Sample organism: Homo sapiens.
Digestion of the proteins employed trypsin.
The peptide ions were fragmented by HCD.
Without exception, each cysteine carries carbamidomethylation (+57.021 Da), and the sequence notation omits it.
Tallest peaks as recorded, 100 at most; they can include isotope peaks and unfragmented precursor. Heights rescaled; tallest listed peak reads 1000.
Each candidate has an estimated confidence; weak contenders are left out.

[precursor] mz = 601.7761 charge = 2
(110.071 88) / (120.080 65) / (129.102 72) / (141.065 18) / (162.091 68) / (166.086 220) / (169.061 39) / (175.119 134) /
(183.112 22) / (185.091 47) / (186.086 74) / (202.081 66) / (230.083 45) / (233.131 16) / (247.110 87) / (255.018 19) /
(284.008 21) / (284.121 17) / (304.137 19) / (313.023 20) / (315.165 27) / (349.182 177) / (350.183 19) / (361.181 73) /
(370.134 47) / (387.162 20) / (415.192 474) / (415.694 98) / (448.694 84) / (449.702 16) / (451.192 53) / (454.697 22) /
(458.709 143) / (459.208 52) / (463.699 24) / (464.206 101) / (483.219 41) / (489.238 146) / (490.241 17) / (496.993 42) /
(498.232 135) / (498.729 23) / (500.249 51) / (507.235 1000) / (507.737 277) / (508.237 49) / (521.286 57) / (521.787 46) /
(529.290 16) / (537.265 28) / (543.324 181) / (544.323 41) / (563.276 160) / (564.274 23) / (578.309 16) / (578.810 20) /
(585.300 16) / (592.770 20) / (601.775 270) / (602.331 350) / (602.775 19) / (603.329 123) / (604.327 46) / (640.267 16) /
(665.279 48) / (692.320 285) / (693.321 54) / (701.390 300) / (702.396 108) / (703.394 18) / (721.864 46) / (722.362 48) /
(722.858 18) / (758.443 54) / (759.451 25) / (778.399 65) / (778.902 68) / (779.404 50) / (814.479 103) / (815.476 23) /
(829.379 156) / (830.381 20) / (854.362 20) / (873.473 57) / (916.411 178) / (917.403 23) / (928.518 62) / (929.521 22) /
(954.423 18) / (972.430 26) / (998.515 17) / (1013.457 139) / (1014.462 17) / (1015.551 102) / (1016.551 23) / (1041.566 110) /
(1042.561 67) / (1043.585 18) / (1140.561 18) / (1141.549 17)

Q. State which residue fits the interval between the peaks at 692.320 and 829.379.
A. Observed difference: 137.059. Matching residue: histidine (H). Residue mass: 137.059.

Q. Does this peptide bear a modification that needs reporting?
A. Yes. To be listed: acetylation on the N-terminus.

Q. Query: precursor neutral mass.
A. 1201.538 Da, where the mass equals 2 times (m/z − 1.00728).

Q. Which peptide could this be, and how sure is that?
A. {"(ac)-FPSHEVDSSR": "firm, 99%"}

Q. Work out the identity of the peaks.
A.
ion	m/z
immonium H	110.071
immonium F	120.080
a1	162.091
y1	175.119
PS internal	185.091
y3	349.182
y3 13C	350.183
y7^2	415.192
y7^2 13C	415.694
PSHE internal	451.192
y8^2	458.709
y8^2 13C	459.208
y4	464.206
y9-H2O^2	498.232
y9-H2O^2 13C	498.729
y9^2	507.235
y9^2 13C	507.737
y9^2 13C2	508.237
y5	563.276
y5 13C	564.274
parent-H2O^2	592.770
parent^2	601.775
b5	640.267
y6	692.320
y6 13C	693.321
y7	829.379
y7 13C	830.381
b7	854.362
y8	916.411
y9	1013.457
y9 13C	1014.462

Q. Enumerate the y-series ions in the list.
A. y1, y3, y4, y5, y6, y7, y8 and y9.